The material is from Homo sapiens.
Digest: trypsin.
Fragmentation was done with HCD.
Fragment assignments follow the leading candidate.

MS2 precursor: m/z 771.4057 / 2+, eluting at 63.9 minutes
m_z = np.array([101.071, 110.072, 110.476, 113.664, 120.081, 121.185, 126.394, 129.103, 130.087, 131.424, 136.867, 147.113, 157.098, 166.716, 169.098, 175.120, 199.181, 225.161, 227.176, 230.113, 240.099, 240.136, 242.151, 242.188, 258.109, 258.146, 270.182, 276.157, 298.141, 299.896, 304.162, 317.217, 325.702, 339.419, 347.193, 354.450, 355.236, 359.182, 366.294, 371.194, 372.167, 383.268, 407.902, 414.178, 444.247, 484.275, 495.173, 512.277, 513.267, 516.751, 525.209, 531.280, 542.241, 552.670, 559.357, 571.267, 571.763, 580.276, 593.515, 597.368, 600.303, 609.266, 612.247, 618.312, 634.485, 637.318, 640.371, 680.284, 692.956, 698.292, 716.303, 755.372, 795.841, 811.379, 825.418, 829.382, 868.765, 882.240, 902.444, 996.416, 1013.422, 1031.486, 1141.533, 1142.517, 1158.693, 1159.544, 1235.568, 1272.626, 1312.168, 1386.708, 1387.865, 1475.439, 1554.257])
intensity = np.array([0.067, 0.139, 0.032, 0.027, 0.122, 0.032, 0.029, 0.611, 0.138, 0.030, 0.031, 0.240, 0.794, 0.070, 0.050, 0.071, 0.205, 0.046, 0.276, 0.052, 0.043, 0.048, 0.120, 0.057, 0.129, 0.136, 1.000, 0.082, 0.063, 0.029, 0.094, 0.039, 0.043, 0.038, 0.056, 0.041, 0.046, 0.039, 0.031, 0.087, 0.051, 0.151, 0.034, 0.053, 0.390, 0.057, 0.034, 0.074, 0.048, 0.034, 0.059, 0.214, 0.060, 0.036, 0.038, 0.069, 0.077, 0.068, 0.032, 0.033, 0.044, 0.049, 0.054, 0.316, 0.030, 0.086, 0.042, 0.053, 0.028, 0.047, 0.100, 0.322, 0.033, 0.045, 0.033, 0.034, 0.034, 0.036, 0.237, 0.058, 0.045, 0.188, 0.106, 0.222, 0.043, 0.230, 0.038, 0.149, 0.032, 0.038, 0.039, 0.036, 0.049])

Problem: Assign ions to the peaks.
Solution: 101.071 is Imm-Q, 110.072 is Imm-H, 120.081 is Imm-F, 129.103 is a1, 130.087 is y1-NH3, 147.113 is y1, 157.098 is b1, 169.098 is internal-PA, 199.181 is internal-LI-CO, 227.176 is internal-LI, 230.113 is internal-QE-CO, 240.099 is internal-QE-H2O, 242.151 is internal-IQ, 242.188 is a2, 258.109 is internal-QE, 258.146 is y2-H2O, 270.182 is b2, 276.157 is y2, 298.141 is internal-PAE, 347.193 is y3, 355.236 is internal-LIQ, 371.194 is internal-IQE, 372.167 is internal-FHS, 383.268 is b3, 414.178 is internal-EFH, 444.247 is y4, 484.275 is internal-LIQE, 513.267 is y5-H2O, 531.280 is y5, 542.241 is internal-QEFH, 571.267 is y10-H2O^2, 571.763 is y10-NH3^2, 580.276 is y10^2, 600.303 is y6-H2O, 618.312 is y6, 640.371 is b5, 755.372 is y7, 902.444 is y8, 1031.486 is y9, 1141.533 is y10-H2O, 1142.517 is y10-NH3, 1159.544 is y10, 1272.626 is y11

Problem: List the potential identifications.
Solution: [Carbamyl]-LLIQEFHSSPAEK
How sure: 0.99

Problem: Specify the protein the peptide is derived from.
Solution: Transmembrane protein 143 (TMEM143, Q96AN5), residues 85 to 97.